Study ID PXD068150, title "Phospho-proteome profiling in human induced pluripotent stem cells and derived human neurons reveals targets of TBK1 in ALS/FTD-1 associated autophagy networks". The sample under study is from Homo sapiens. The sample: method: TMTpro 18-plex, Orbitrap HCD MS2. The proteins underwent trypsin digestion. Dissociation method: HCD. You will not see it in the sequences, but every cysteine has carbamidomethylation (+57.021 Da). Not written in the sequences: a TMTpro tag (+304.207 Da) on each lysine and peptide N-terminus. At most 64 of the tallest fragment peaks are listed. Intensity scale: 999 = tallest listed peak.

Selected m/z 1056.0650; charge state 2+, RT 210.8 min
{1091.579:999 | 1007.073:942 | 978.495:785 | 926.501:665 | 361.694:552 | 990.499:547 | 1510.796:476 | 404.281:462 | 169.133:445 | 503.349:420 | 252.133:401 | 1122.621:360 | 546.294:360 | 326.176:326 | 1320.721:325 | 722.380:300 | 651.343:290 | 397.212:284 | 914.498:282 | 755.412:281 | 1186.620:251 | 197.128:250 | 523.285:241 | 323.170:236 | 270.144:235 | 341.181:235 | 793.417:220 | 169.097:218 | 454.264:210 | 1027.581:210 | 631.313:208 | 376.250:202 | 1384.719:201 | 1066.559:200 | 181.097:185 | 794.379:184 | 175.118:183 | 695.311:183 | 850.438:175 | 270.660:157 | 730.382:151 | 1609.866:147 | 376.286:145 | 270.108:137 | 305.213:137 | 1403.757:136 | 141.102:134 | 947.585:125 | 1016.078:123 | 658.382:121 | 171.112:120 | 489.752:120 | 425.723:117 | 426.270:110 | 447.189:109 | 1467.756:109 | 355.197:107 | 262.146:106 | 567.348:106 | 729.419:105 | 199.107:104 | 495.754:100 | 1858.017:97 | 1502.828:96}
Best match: VVPSFLPVDQGGS[Phospho]LVGR - 90%
Modified residues: phosphorylation on S13
Molecular formula: C86[13C]7H153N22[15N]2O29P
Mass error: +0.3 ppm
Explained intensity: 21%
Cleavages seen: 4 of 16
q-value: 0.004
Species: Homo sapiens
Order taken from the database: P3-L6, P7-G16
Ions assigned:
{1091.579:999 ? | 1007.073:942 precursor-H3PO4(2+) | 978.495:785 ? | 926.501:665 ? | 361.694:552 ? | 990.499:547 ? | 1510.796:476 y15-H3PO4 | 404.281:462 b1 | 169.133:445 ? | 503.349:420 b2 | 252.133:401 ? | 1122.621:360 ? | 546.294:360 ? | 326.176:326 ? | 1320.721:325 ? | 722.380:300 ? | 651.343:290 ? | 397.212:284 ? | 914.498:282 ? | 755.412:281 y8-H3PO4 | 1186.620:251 ? | 197.128:250 ? | 523.285:241 ? | 323.170:236 ? | 270.144:235 ? | 341.181:235 ? | 793.417:220 ? | 169.097:218 ? | 454.264:210 ? | 1027.581:210 ? | 631.313:208 ? | 376.250:202 ? | 1384.719:201 ? | 1066.559:200 y11-H3PO4 | 181.097:185 ? | 794.379:184 ? | 175.118:183 y1 | 695.311:183 ? | 850.438:175 ? | 270.660:157 ? | 730.382:151 ? | 1609.866:147 y16-H3PO4 | 376.286:145 a1 | 270.108:137 ? | 305.213:137 tag ion | 1403.757:136 ? | 141.102:134 ? | 947.585:125 b6 | 1016.078:123 ? | 658.382:121 ? | 171.112:120 ? | 489.752:120 ? | 425.723:117 ? | 426.270:110 ? | 447.189:109 ? | 1467.756:109 ? | 355.197:107 ? | 262.146:106 ? | 567.348:106 ? | 729.419:105 ? | 199.107:104 ? | 495.754:100 ? | 1858.017:97 ? | 1502.828:96 ?}